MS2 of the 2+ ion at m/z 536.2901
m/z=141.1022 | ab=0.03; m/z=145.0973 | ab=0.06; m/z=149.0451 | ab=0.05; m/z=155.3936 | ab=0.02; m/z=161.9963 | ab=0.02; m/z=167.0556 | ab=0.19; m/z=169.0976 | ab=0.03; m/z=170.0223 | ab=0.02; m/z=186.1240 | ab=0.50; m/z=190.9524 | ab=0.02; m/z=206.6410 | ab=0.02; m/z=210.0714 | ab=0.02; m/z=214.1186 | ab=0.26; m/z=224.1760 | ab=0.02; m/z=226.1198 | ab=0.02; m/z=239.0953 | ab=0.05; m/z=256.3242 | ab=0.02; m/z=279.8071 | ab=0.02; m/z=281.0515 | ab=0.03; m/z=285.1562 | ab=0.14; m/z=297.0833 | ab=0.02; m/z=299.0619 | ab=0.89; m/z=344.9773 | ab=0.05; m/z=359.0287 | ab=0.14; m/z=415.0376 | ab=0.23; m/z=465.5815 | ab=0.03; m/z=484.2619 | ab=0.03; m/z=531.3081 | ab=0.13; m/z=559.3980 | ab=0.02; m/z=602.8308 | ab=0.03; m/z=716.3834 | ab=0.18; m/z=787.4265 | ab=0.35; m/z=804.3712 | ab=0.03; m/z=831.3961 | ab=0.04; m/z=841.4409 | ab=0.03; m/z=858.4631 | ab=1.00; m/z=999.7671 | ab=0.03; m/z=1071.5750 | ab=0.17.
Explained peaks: 531.3081: y4+, 716.3834: y6+, 787.4265: y7+, 858.4631: y8+, 214.1186: b2+, 285.1562: b3+, 841.4409: y8-NH3+, 186.1240: a2+, 1071.5750: prec+, 226.1198: internal-QP
Interpretation: NVAAGQPMKR (confidence 0.90)
Monoisotopic mass: 1070.5655 Da
Intensity explained: 57%
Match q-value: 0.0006
Measured neutral mass: 1070.566 Da

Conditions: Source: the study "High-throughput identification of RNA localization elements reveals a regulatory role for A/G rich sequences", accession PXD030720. The sample was taken from Mus musculus. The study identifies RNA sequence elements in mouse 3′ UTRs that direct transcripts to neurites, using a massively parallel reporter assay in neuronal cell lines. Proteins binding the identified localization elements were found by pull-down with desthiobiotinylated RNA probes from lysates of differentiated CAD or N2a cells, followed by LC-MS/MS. Desthiobiotinylated in vitro transcribed RNA probes on streptavidin beads incubated with differentiated CAD or N2a cell lysate; eluates TCA-precipitated, microwave-assisted trypsin digestion; nanoAcquity UPLC with Q Exactive, HCD; MaxQuant label-free. Sample details: material: RNA pull-down eluate from differentiated neuronal cell lysate; extract: desthiobiotinylated RNA affinity purification. The sample was digested using trypsin. Instrument for these spectra: Q Exactive HF. Fragment peaks have been charge-reduced to 1+ wherever their charge could be determined.